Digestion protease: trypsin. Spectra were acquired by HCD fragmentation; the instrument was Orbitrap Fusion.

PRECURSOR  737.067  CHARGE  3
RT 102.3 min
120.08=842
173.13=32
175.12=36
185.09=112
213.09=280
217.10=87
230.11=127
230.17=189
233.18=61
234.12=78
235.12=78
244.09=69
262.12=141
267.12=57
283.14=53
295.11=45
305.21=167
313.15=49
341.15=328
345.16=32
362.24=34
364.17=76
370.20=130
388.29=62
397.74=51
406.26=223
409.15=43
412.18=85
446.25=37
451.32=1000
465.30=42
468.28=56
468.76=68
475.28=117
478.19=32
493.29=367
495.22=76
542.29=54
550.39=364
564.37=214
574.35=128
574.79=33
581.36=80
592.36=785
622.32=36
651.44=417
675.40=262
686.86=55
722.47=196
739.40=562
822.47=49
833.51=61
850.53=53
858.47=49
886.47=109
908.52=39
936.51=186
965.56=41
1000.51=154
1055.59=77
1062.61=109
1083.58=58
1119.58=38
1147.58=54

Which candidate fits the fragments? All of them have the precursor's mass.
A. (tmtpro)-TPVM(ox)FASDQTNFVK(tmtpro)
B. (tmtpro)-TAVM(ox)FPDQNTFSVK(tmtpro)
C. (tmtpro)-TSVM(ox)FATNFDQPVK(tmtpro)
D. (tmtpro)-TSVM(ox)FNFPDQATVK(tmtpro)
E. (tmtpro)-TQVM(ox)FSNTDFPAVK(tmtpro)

Option D.

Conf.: secure, 99%
Explained peaks:
120.08: imm F
185.09: int PD-CO
213.09: int PD
234.12: int FN-CO
244.09: int DQ
262.12: int FN
267.12: int M(ox)F-CO
295.11: int M(ox)F
305.21: cleaved tag
341.15: int PDQ
406.26: b1+
409.15: int M(ox)FN
412.18: int PDQA
451.32: y1+
465.30: a2+
475.28: b2-H2O+
493.29: b2+
550.39: y2+
564.37: a3+
574.35: b3-H2O+
592.36: b3+
651.44: y3+
675.40: b4-CH4SO+
722.47: y4+
739.40: b4+
822.47: b5-CH4SO+
833.51: y5-NH3+
850.53: y5+
858.47: a5+
886.47: b5+
936.51: b6-CH4SO+
965.56: y6+
1000.51: b6+
1062.61: y7+
1083.58: b7-CH4SO+
1119.58: a7+
1147.58: b7+